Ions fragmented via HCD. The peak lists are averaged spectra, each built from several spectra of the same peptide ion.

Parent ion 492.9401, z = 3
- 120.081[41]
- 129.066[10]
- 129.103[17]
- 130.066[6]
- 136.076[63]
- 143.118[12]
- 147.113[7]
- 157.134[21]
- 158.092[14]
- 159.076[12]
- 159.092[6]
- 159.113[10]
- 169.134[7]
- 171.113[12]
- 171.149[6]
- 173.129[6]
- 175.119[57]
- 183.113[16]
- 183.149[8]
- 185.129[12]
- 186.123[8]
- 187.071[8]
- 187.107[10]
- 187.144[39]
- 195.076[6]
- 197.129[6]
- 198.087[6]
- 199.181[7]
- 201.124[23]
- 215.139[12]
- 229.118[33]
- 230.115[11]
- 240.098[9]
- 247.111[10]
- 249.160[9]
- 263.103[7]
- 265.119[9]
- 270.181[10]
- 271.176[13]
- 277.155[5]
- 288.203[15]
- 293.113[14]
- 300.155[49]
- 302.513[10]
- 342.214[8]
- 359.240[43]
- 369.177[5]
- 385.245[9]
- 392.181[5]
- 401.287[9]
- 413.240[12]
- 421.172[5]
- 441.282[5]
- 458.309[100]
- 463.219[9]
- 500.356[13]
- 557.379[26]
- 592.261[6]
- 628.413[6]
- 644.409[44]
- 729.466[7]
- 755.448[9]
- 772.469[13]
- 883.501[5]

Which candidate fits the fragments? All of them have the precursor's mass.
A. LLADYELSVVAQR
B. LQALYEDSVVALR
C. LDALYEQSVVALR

C, which is LDALYEQSVVALR. Matching the b and y ions to the spectrum gives 3 for A, 6 for B and 10 for C.

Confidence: 0.99
Assignments: 136.076 -> Imm-Y, 143.118 -> internal VA-CO, 157.134 -> internal AL-CO, 158.092 -> y1-NH3, 159.076 -> internal DA-CO, 159.113 -> internal SV-CO, 171.113 -> internal VA, 175.119 -> y1, 185.129 -> internal AL, 187.071 -> internal DA, 187.107 -> internal SV, 201.124 -> a2, 229.118 -> b2, 249.160 -> internal LY-CO, 265.119 -> internal YE-CO, 270.181 -> internal VVA, 271.176 -> y2-NH3, 277.155 -> internal LY, 288.203 -> y2, 293.113 -> internal YE, 300.155 -> b3, 342.214 -> y3-NH3, 359.240 -> y3, 385.245 -> a4, 413.240 -> b4, 421.172 -> internal YEQ, 441.282 -> y4-NH3, 458.309 -> y4, 463.219 -> internal DALY, 557.379 -> y5, 644.409 -> y6, 755.448 -> y7-NH3, 772.469 -> y7, 883.501 -> y8-H2O